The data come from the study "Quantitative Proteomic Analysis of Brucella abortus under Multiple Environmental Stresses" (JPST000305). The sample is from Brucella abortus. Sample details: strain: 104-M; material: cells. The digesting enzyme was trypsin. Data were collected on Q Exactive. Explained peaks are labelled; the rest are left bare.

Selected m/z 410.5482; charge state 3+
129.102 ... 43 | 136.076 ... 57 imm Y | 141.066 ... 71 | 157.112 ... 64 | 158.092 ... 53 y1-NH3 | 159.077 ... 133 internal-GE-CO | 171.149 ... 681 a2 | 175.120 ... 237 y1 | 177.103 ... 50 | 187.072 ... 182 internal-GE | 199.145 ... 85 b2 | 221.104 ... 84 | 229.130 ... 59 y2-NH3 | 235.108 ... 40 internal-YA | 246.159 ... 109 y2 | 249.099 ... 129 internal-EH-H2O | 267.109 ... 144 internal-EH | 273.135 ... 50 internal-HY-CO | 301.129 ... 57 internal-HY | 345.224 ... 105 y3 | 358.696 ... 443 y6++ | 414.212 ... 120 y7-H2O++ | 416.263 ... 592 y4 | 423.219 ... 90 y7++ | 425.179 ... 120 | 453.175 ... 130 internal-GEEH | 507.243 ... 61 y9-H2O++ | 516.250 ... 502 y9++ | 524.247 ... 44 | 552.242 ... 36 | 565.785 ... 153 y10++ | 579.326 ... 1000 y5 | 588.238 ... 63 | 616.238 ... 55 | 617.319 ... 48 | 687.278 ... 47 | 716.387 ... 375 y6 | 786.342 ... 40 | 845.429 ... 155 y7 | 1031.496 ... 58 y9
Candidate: VVGEEHYAVAR (very strong, 99%)
Modifications: none
Chemical formula: C54H84N16O17
Error: +2.2 ppm
Bond coverage: 9 of 10
Taxon: Brucella abortus
Observed mass: 1228.623 Da
Stretches of unproven order: G3-E4